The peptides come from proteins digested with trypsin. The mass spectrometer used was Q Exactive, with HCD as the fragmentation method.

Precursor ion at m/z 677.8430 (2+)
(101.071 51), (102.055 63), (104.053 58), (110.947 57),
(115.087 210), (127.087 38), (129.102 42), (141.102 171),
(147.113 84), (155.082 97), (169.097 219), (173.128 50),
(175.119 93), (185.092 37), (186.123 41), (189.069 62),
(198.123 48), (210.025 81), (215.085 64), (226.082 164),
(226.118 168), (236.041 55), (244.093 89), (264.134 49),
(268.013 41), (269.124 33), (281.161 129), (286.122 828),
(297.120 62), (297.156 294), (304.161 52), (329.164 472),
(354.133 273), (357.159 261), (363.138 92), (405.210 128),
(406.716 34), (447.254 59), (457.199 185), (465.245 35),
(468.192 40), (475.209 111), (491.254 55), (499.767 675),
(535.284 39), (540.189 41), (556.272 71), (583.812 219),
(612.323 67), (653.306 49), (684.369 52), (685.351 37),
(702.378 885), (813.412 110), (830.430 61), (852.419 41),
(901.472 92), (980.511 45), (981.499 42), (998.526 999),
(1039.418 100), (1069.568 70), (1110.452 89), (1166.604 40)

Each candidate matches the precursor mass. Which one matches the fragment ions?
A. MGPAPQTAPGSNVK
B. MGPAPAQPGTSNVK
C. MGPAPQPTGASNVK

B, i.e. MGPAPAQPGTSNVK. Per candidate, the matched b and y ions number 13 for A, 15 for B and 13 for C.

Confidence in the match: 99%
Annotation:
* 101.071 = Imm-Q
* 104.053 = Imm-M
* 127.087 = internal GP-CO
* 129.102 = y1-H2O
* 141.102 = internal PA-CO
* 147.113 = y1
* 155.082 = internal GP
* 169.097 = internal PA
* 189.069 = b2
* 198.123 = internal QP-CO
* 226.118 = internal QP
* 286.122 = b3
* 297.156 = internal PAQ
* 329.164 = a4
* 357.159 = b4
* 406.716 = y8-H2O^2
* 447.254 = y4
* 465.245 = internal PAPAQ
* 491.254 = y10-NH3^2
* 499.767 = y10^2
* 535.284 = y11^2
* 556.272 = internal PGTSNV
* 583.812 = y12^2
* 612.323 = y13^2
* 653.306 = b7
* 684.369 = y7-H2O
* 685.351 = y7-NH3
* 702.378 = y7
* 813.412 = y8-NH3
* 830.430 = y8
* 901.472 = y9
* 980.511 = y10-H2O
* 981.499 = y10-NH3
* 998.526 = y10
* 1069.568 = y11